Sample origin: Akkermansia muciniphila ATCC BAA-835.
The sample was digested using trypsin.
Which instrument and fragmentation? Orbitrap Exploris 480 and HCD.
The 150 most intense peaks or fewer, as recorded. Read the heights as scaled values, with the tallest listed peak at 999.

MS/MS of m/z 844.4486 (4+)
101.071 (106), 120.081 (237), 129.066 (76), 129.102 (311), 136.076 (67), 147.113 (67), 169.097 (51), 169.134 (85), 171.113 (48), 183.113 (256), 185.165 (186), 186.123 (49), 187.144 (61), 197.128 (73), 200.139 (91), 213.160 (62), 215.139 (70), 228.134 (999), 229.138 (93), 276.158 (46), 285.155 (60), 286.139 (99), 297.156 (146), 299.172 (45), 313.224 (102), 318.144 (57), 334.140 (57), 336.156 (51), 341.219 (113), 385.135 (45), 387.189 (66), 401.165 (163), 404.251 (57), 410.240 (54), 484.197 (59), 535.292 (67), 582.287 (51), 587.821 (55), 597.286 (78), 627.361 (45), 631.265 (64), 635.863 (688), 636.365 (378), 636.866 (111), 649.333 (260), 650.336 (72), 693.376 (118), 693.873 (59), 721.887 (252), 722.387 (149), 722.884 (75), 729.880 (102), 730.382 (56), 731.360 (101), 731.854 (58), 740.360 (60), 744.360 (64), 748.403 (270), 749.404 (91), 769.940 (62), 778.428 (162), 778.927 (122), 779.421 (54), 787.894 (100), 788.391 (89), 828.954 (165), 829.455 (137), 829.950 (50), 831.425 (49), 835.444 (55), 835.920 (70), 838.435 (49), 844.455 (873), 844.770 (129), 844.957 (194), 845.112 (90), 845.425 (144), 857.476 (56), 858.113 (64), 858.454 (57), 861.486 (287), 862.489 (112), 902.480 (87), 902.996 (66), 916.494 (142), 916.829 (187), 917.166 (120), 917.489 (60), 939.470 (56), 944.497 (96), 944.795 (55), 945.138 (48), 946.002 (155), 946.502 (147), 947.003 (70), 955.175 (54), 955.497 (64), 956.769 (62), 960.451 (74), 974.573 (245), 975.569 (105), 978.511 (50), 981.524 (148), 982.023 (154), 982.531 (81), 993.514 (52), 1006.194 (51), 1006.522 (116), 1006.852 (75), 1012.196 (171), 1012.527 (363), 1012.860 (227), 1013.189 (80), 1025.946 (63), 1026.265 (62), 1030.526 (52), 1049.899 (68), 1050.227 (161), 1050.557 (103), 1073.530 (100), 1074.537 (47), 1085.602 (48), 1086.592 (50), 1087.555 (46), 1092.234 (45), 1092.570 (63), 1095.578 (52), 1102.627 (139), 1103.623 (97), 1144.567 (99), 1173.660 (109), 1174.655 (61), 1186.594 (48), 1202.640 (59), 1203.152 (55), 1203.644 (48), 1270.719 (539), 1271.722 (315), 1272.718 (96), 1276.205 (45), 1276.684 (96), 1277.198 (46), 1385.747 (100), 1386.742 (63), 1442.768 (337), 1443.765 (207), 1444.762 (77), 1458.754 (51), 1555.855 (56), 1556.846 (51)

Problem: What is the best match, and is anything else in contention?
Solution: GAVIGDDPVFSKNIASFTIGDPAQLLVNMKEK
Match confidence: 0.99

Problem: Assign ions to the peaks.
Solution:
228.13  b3
635.86  y11^2
1270.72  y11
636.37  y11^2 isotope
1012.53  y28^3 isotope
1442.77  y13
1271.72  y11 isotope
129.10  y1-H2O
861.49  y7
748.40  y6
649.33  y5
721.89  y13^2
974.57  y8
120.08  imm(F)
1012.86  y28^3 2nd isotope
1443.77  y13 isotope
916.83  y25^3 isotope
185.17  int. VI-CO
1012.20  y28^3
828.95  y15^2
401.17  int. IGDD
778.43  y14^2
946.00  y17^2
982.02  y18^2 isotope
722.39  y13^2 isotope
981.52  y18^2
946.50  y17^2 isotope
297.16  int. PAQ
916.49  y25^3
1102.63  y9
829.46  y15^2 isotope
778.93  y14^2 isotope
917.17  y25^3 2nd isotope
693.38  y12^2
341.22  b4
862.49  y7 isotope
636.87  y11^2 2nd isotope
1173.66  y10
101.07  a2
975.57  y8 isotope
313.22  a4
1385.75  y12
286.14  int. IGD
1103.62  y9 isotope
1272.72  y11 2nd isotope
229.14  b3 isotope
749.40  y6 isotope
200.14  a3
902.48  y16^2
169.13  int. PV-CO
982.53  y18^2 2nd isotope
1013.19  y28^3 3rd isotope
1444.76  y13 2nd isotope
129.07  b2
722.88  y13^2 2nd isotope
197.13  int. PV
650.34  y5 isotope
947.00  y17^2 2nd isotope
215.14  int. TI
535.29  y4
147.11  y1
387.19  int. TIGD
1386.74  y12 isotope
213.16  int. VI
1174.66  y10 isotope
187.14  int. TI-CO
1202.64  y22^2
693.87  y12^2 isotope
318.14  int. SFT-H2O
404.25  y3
1555.86  y14
1203.15  y22^2 isotope
410.24  int. PAQL
169.10  int. PA
336.16  int. SFT
1556.85  y14 isotope
829.95  y15^2 2nd isotope
1203.64  y22^2 2nd isotope
171.11  int. AV
1085.60  y9-NH3
276.16  y2
299.17  int. NIA
385.14  int. GDDP

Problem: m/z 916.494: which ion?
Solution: The m/z 916.494 peak is y25^3, meaning the last 25 residues (PVFSKNIASFTIGDPAQLLVNMKEK), charge 3+.